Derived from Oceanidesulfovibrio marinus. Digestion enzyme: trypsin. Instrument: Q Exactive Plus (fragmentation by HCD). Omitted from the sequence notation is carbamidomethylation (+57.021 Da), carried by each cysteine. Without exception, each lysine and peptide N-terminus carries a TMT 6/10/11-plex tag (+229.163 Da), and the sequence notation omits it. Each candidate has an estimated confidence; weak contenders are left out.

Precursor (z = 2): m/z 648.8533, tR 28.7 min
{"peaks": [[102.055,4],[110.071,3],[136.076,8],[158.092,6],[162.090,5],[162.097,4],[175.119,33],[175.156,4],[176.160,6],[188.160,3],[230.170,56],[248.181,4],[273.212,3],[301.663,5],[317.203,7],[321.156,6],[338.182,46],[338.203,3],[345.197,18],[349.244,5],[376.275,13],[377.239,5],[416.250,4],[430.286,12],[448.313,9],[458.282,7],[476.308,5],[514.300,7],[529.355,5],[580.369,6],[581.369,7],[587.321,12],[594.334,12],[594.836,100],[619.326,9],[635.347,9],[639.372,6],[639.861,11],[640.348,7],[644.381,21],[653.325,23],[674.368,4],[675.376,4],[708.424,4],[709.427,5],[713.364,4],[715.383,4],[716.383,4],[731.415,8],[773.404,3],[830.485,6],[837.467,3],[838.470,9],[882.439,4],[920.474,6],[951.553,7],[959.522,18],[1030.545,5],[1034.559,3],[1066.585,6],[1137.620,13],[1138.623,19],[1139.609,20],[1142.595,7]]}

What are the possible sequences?
SLVDSVEYR, 99%

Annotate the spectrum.
imm E = 102.055 | imm Y = 136.076 | y(1)-NH3 = 158.092 | y(1) = 175.119 | intact tag = 230.170 | b(1) = 317.203 | y(2)-NH3 = 321.156 | y(2) = 338.182 | b(2) = 430.286 | b(3) = 529.355 | b(4) = 644.381 | y(5) = 653.325 | b(5) = 731.415 | b(6) = 830.485 | b(7) = 959.522
Likely co-fragmented peptide: DIEQGFK/2 at m/z 647.87, with y(1) = 376.275 | b(2) = 458.282 | y(3) = 580.369 | b(3) = 587.321 | y(4) = 708.424 | b(4) = 715.383 | y(5) = 837.467